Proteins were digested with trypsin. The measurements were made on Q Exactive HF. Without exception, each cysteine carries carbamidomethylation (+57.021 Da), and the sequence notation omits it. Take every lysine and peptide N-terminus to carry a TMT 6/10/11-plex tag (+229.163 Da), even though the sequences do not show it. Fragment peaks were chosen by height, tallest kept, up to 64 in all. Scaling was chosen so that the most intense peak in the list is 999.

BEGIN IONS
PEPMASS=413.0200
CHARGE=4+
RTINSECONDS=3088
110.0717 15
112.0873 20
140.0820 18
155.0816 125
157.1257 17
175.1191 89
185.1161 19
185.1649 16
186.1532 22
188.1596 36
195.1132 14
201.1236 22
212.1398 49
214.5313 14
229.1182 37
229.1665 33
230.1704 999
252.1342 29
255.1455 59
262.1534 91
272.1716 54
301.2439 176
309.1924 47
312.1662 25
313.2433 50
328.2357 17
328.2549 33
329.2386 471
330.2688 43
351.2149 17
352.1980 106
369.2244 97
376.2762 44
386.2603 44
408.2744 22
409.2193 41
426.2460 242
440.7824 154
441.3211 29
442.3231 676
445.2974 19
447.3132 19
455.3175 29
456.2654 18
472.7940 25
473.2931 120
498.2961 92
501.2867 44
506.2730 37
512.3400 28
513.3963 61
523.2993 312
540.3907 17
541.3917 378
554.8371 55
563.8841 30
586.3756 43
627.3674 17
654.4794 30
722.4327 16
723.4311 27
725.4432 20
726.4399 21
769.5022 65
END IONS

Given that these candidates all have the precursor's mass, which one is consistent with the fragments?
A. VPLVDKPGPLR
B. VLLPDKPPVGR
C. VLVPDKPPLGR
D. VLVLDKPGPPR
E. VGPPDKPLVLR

Final answer: D, VLVLDKPGPPR. The number of matched b and y ions is 2 for A, 3 for B, 5 for C, 16 for D and 3 for E.

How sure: high
Ions assigned: 175.1191 -> y1, 272.1716 -> y2, 369.2244 -> y3, 185.1161 -> y3^2+, 426.2460 -> y4, 523.2993 -> y5, 262.1534 -> y5^2+, 440.7824 -> y6^2+, 498.2961 -> y7^2+, 554.8371 -> y8^2+, 329.2386 -> b1, 442.3231 -> b2, 541.3917 -> b3, 654.4794 -> b4, 769.5022 -> b5, 563.8841 -> b6^2+, 255.1455 -> y2-NH3, 351.2149 -> y3-H2O, 352.1980 -> y3-NH3, 409.2193 -> y4-NH3, 506.2730 -> y5-NH3, 301.2439 -> a1, 513.3963 -> a3, 155.0816 -> int. PG, 195.1132 -> int. PP, 201.1236 -> int. LD-CO, 229.1182 -> int. LD, 252.1342 -> int. PGP, 445.2974 -> int. DK-CO, 455.3175 -> int. KP, 473.2931 -> int. DK, 512.3400 -> int. KPG, 586.3756 -> int. LDK, 627.3674 -> int. DKPG, 112.0873 -> imm. R-NH3, 230.1704 -> cleaved tag